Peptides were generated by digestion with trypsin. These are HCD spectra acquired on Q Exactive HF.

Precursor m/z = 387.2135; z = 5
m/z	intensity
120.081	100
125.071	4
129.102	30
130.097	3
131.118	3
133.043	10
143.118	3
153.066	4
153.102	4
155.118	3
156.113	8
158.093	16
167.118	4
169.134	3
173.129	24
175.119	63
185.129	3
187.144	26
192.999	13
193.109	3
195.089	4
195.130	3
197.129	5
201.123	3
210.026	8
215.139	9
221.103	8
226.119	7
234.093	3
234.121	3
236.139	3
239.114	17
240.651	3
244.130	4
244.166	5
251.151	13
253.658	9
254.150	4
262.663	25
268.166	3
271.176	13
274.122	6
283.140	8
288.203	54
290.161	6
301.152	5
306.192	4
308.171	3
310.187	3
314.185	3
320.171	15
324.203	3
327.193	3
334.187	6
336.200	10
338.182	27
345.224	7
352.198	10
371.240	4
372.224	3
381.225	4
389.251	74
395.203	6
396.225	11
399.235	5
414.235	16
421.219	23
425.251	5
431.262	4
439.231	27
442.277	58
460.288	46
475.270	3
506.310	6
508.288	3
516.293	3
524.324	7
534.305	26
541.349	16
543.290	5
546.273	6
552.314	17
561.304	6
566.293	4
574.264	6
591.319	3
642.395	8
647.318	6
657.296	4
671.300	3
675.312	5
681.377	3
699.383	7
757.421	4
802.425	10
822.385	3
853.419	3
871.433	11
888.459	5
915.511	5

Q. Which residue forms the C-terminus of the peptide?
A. R, arginine.

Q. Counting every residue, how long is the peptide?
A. 17 amino acid residues.

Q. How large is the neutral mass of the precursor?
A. Using (m/z − 1.00728) × 5, the mass is 1931.031 Da.

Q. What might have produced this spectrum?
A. SLHTLFGDKLC[+57.0215]TVATLR
Certainty: 99%

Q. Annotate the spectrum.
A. imm. F 120.081, imm. C(cam) 133.043, y1-NH3 158.093, a2 173.129, y1 175.119, TL-CO internal 187.144, y3++ 195.130, TL-H2O internal 197.129, b2 201.123, TL internal 215.139, HT-H2O internal 221.103, HT internal 239.114, DK internal 244.130, LH internal 251.151, y2-NH3 271.176, LC[+57.0215] internal 274.122, y2 288.203, GDK internal 301.152, a3 310.187, b3-H2O 320.171, LHT-H2O internal 334.187, b3 338.182, LHT internal 352.198, y3-H2O 371.240, y3-NH3 372.224, y3 389.251, GDKL internal 414.235, b4-H2O 421.219, b4 439.231, y4-H2O 442.277, y4 460.288, b5-H2O 534.305, y5-H2O 541.349, b5 552.314, y6-H2O 642.395, b6-H2O 681.377, b6 699.383, y7-H2O 802.425, b8-H2O 853.419, b8 871.433, y8-H2O 915.511